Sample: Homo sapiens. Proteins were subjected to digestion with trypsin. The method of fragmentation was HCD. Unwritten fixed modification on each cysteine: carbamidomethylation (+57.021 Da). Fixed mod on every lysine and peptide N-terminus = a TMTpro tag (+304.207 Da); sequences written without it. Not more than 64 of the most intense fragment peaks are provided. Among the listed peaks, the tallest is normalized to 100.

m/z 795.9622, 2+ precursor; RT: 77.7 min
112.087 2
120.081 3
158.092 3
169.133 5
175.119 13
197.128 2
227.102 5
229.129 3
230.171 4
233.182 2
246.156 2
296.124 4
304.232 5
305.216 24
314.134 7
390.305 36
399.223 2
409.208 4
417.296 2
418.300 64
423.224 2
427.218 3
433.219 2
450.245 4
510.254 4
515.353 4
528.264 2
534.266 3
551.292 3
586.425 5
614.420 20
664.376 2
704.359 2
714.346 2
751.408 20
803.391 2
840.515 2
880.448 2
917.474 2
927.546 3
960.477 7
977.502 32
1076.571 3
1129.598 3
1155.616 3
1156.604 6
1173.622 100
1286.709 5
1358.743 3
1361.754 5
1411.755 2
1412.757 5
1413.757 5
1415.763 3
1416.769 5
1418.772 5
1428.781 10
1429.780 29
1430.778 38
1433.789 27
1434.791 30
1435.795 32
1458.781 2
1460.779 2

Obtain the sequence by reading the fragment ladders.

The precursor's neutral mass is 1589.910 Da, given m/z 795.9622 and charge 2+.

y series, read from the C-terminus, beginning at water plus a proton (19.018):
y1 175.119: +156.101 = R
y2 246.156: +71.037 = A
y4 450.245: +204.089 = a gap (could be F + G, in either order)
y5 551.292: +101.047 = T
y6 664.376: +113.084 = L/I
y7 751.408: +87.032 = S
y8 880.448: +129.040 = E
y9 977.502: +97.054 = P
y10 1076.571: +99.069 = V
y11 1173.622: +97.051 = P
Remainder from the last y ion to MH+: 417.30 = L/I with the terminal +304.21

b-ion ladder, read starting at the N-terminus, from a single proton (1.007):
b1 418.300: +417.293 = L/I with the terminal +304.21
b2 515.353: +97.053 = P
b3 614.420: +99.067 = V
b5 840.515: +226.095 = a gap (could be E + P, in either order)
b6 927.546: +87.031 = S

Together the steps give LPVPESLT{204.089}AR, with each open stretch written as its mass. L is written for L/I.

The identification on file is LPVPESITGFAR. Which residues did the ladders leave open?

GF accounts for the 204.089 gap (calc. 204.090).
Calculated mass 1589.910 Da; observed 1589.910 Da.

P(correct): 99%
Peak assignments: [(112.087, "immonium R-NH3"), (120.081, "immonium F"), (158.092, "y(1)-NH3"), (169.133, "PV-CO internal"), (175.119, "y(1)"), (197.128, "PV internal"), (227.102, "PE internal"), (229.129, "y(2)-NH3"), (246.156, "y(2)"), (296.124, "PES-H2O internal"), (305.216, "intact tag"), (314.134, "PES internal"), (390.305, "a(1)"), (418.300, "b(1)"), (423.224, "PVPE internal"), (427.218, "PESI internal"), (433.219, "y(4)-NH3"), (450.245, "y(4)"), (510.254, "PVPES internal"), (515.353, "b(2)"), (528.264, "PESIT internal"), (534.266, "y(5)-NH3"), (551.292, "y(5)"), (586.425, "a(3)"), (614.420, "b(3)"), (664.376, "y(6)"), (751.408, "y(7)"), (840.515, "b(5)"), (880.448, "y(8)"), (927.546, "b(6)"), (960.477, "y(9)-NH3"), (977.502, "y(9)"), (1076.571, "y(10)"), (1155.616, "y(11)-H2O"), (1156.604, "y(11)-NH3"), (1173.622, "y(11)")]